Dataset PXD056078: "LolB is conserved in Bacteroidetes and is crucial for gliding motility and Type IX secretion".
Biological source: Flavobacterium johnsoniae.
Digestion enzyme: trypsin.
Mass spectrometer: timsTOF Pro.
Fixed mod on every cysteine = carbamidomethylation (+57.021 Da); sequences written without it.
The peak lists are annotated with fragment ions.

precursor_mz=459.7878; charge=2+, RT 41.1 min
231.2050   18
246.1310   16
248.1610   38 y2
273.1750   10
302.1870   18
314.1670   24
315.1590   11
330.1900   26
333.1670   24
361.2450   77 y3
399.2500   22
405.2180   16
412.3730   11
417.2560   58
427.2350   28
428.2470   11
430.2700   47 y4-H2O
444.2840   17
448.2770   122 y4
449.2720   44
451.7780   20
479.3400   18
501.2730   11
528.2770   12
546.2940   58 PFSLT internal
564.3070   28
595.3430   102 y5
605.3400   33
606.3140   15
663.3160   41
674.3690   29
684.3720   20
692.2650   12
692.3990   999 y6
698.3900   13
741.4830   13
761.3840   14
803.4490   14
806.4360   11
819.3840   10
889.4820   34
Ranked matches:
1. LIPFSLTK: 0.99
Modifications: none | Elemental formula: C45H75N9O11 | Precursor error: +2.7 ppm | Explained intensity: 67% | Backbone bonds with an ion: 5 of 7 | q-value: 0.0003 | Source protein: UDP-N-acetylmuramoylalanine--D-glutamate ligase (murD, A0A1J7CK56) | Position in protein: 231-238 | Protein's organism: Flavobacterium johnsoniae | Order taken from the database: T7-K8